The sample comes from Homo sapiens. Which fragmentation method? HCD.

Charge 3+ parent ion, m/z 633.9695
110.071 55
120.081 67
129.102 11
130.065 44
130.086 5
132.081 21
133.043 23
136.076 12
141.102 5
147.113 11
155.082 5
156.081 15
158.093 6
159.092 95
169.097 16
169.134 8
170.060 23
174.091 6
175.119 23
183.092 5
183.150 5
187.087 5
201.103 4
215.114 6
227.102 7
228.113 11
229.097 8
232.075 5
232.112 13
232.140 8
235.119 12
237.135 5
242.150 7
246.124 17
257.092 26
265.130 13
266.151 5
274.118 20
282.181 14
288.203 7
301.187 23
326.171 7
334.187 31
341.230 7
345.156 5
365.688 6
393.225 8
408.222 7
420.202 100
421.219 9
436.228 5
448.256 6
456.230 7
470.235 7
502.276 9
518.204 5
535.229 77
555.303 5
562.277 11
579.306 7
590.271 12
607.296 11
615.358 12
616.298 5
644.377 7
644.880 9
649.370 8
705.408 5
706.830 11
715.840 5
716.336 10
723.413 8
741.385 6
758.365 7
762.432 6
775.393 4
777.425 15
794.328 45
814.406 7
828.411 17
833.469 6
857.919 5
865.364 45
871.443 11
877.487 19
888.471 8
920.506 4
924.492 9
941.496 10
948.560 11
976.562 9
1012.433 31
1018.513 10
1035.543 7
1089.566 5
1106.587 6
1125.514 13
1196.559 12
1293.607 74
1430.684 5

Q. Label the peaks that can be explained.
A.
175.12 y1 +R
232.14 y2 +G
420.20 y4 +GM
535.23 y5 +D
794.33 y7 +C(cam)V
865.36 y8 +A
1012.43 y9 +F
1125.51 y10 +L
1196.56 y11 +A
1293.61 y12 +P
715.84 y13++ +H
274.12 b2 +WS
470.24 b4 +PV
607.30 b5 +H
775.39 b7 +PA
888.47 b8 +L
1035.54 b9 +F
1106.59 b10 +A
158.09 y1-NH3
215.11 y2-NH3
518.20 y5-NH3
590.27 y11-NH3++
706.83 y13-H2O++
246.12 a2
579.31 a5
141.10 int PA-CO
169.10 int PA
232.08 int AC(cam)
235.12 int HP
237.14 int VH
282.18 int PAL
334.19 int PVH
421.22 int SPVH
502.28 int PVHPA
615.36 int PVHPAL
110.07 imm H
120.08 imm F
133.04 imm C(cam)
159.09 imm W

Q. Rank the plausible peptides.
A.
* WSPVHPALFAC(cam)VDGMGR: 99%

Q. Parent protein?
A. Cytoplasmic dynein 1 intermediate chain 1 (DYNC1I1, O14576), residues 540 to 556.

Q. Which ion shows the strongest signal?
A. m/z 420.202 = y4; the last 4 residues (GMGR), charge 1+.